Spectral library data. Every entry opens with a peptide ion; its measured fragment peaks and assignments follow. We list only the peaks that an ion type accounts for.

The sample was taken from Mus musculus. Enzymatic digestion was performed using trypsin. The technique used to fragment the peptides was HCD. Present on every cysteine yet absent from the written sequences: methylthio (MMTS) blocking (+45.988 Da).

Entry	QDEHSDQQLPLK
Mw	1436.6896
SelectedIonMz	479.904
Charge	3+
peak_mz	Rel. Int.	Ion
147.113	46	y1
183.149	21	int(LP-CO)
211.144	18	int(LP)
227.066	7	b2-NH3
260.197	20	y2
267.109	12	int(EH)
347.625	11	b6-H2O(2+)
357.250	100	y3
412.145	8	b7-NH3(2+)
470.334	31	y4
473.901	31	parent-H2O(3+)
475.684	20	b8-H2O(2+)
493.165	14	b4-NH3
532.224	7	b9-H2O(2+)
580.199	7	b5-NH3
581.365	10	y5-NH3
598.391	10	y5
694.242	9	b6-H2O
695.226	33	b6-NH3
709.425	8	y6-NH3
712.253	25	b6
823.285	30	b7-NH3
840.311	14	b7
841.476	8	y7
928.508	11	y8
951.344	36	b8-NH3
1064.430	12	b9-NH3
Match probability: 99%